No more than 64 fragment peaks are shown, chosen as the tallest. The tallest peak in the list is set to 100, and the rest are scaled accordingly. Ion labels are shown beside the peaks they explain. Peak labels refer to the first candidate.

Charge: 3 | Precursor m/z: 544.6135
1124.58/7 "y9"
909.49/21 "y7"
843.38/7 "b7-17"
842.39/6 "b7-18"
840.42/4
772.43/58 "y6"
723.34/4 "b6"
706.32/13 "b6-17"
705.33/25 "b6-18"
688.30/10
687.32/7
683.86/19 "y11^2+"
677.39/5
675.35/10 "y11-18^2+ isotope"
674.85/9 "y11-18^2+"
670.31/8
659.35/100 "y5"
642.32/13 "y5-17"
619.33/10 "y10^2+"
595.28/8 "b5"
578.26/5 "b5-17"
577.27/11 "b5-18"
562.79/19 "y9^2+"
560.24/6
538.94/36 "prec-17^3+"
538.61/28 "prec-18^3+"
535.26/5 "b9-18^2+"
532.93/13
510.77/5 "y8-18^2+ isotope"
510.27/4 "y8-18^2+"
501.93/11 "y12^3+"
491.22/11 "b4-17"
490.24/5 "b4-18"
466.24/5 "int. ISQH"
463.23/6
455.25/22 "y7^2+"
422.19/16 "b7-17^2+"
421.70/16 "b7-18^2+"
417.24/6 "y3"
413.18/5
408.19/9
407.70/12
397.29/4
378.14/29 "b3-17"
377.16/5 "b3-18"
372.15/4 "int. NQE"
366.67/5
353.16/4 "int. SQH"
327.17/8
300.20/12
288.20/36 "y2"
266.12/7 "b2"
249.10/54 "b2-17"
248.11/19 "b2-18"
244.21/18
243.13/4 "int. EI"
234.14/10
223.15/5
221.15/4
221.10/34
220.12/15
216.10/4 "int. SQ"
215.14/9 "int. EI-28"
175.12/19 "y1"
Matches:
1. QHEISQHINQEIR (99%)
Calculated monoisotopic mass: 1630.8176 Da | Bonds covered: 11 of 12 | Source protein: Cleavage and polyadenylation specificity factor subunit, putative (EHI_106110, C4M386) | Location: 380-392 | Species: Entamoeba histolytica | Order not fixed by the main ion series: N9-Q10

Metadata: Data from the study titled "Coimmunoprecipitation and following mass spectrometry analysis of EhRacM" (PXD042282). Organism of origin: Entamoeba histolytica HM-1:IMSS. Experimental condition: strain: HM-1:IMSS; material: trophozoites; genotype: HA-EhRacM overexpression; treatment: DSP crosslinking; medium: BIS medium; extract: anti-HA co-immunoprecipitation eluate. Digestion enzyme: trypsin. MS used: Orbitrap Fusion Lumos.